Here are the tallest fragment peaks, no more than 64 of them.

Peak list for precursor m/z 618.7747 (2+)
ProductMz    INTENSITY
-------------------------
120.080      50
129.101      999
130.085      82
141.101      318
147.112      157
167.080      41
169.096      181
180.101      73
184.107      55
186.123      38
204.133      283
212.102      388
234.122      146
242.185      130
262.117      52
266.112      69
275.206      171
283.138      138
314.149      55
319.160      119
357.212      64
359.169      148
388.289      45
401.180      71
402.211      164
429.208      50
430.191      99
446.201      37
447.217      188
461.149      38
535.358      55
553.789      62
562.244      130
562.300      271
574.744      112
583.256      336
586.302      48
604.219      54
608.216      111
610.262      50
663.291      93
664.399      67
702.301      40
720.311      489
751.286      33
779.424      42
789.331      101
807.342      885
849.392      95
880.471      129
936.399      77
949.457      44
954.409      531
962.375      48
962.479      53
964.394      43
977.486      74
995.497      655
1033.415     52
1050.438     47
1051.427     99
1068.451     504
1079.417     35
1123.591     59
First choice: APNFSGTDQDGK
P(correct): 99%
Modifications: none | Molecular formula: C51H77N15O21 | Monoisotopic mass: 1235.5418 Da | Backbone bonds with an ion: 11 of 11 | Protein: thioredoxin-dependent peroxiredoxin (Fjoh_2440, A5FH53) | Residues: 10-21 | Order not shown by the fragments: none
Explained peaks: 147.112 is y1, 204.133 is y2, 319.160 is y3, 447.217 is y4, 562.244 is y5, 663.291 is y6, 720.311 is y7, 807.342 is y8, 954.409 is y9, 1068.451 is y10, 583.256 is y11 2+, 169.096 is b2, 283.138 is b3, 1033.415 is b10, 129.101 is y1-H2O, 130.085 is y1-NH3, 186.123 is y2-H2O, 429.208 is y4-H2O, 430.191 is y4-NH3, 702.301 is y7-H2O, 789.331 is y8-H2O, 936.399 is y9-H2O, 1050.438 is y10-H2O, 1051.427 is y10-NH3, 574.744 is y11-NH3 2+, 266.112 is b3-NH3, 141.101 is a2, 610.262 is precursor-NH3 2+, 184.107 is internal-PN-CO, 212.102 is internal-PN, 234.122 is internal-NF-CO, 262.117 is internal-NF, 359.169 is internal-PNF, 446.201 is internal-PNFS, 120.080 is immonium F

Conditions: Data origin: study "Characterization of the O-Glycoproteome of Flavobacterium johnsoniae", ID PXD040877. Species: Flavobacterium johnsoniae UW101. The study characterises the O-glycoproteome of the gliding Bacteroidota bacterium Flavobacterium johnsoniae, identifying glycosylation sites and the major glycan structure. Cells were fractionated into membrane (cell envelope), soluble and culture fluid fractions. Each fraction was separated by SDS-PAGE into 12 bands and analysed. Cells fractionated into membrane, soluble and culture fluid; SDS-PAGE, 12 gel bands excised, in-gel trypsin digestion; label-free LC-MS/MS on Orbitrap Fusion Lumos. Protein cleavage by trypsin. Instrument = Orbitrap Fusion Lumos.